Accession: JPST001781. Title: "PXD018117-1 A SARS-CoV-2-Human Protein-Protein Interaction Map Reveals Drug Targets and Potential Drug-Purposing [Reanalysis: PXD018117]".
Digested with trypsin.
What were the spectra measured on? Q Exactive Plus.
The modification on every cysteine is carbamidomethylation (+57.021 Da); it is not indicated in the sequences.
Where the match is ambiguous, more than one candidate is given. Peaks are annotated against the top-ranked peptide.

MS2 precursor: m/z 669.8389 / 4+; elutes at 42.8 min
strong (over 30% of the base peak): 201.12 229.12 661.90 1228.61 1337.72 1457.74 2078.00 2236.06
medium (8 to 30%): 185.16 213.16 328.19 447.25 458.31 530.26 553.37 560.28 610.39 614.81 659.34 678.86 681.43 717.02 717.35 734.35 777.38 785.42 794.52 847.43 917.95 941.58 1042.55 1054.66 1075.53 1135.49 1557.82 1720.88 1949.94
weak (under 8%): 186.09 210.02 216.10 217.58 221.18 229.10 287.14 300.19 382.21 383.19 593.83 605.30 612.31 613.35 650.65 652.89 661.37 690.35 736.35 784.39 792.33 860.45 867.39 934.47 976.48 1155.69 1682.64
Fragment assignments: 605.30 = y5, 734.35 = y6 +E, 847.43 = y7 +I, 1228.61 = y10 +PFH, 614.81 = y10^2+, 678.86 = y11^2+ +K, 1457.74 = y12 +T, 860.45 = y14^2+ +YV, 917.95 = y15^2+ +D, 612.31 = y15^3+, 1949.94 = y16 +D, 650.65 = y16^3+, 2078.00 = y18 +GA, 717.02 = y19^3+ +A, 2236.06 = y20 +S, 229.12 = b2 +VE, 328.19 = b3 +V, 201.12 = a2, 300.19 = a3, 185.16 = internal-VL-28, 213.16 = internal-VL, 216.10 = internal-SAG, 287.14 = internal-SAGA, 717.35 = y19^3+ 13C
Peptide call: VEVLSAGADDYVTKPFHIEEVMAR - 99%
PTMs: none
Formula: C119H186N30O38S
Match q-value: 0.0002
Order not fixed by the main ion series: V1-E2, G7-A8, Y11-V12, P15-H17, E20-R24